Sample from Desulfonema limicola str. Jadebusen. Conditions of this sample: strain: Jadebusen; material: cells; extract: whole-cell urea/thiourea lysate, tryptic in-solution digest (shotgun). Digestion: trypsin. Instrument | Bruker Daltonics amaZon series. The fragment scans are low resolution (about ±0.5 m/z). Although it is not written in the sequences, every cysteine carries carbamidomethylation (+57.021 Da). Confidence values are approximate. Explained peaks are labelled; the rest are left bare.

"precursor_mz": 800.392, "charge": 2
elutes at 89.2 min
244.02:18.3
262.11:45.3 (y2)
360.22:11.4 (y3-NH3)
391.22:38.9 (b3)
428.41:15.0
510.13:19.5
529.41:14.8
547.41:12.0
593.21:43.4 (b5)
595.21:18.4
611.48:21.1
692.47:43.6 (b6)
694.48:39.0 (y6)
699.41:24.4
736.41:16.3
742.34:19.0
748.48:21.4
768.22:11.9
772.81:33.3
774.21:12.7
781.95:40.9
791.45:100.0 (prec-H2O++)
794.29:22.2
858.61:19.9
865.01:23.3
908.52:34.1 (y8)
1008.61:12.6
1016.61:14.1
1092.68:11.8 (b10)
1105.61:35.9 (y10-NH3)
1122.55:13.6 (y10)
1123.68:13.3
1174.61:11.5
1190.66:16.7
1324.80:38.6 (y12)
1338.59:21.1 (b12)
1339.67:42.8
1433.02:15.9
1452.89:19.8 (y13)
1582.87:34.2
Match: FKDSDVTLSVMDDK, probability 99%
Modifications: none | Monoisotopic mass: 1598.7498 Da | Intensity explained: 49% | Cleavages seen: 9 of 13 | Protein match: Uncharacterized protein (dnl_28460, A0A975B8D1) | Taxon: Desulfonema limicola | Stretches of unproven order: T7-L8, S9-V10, M11-D12, D13-K14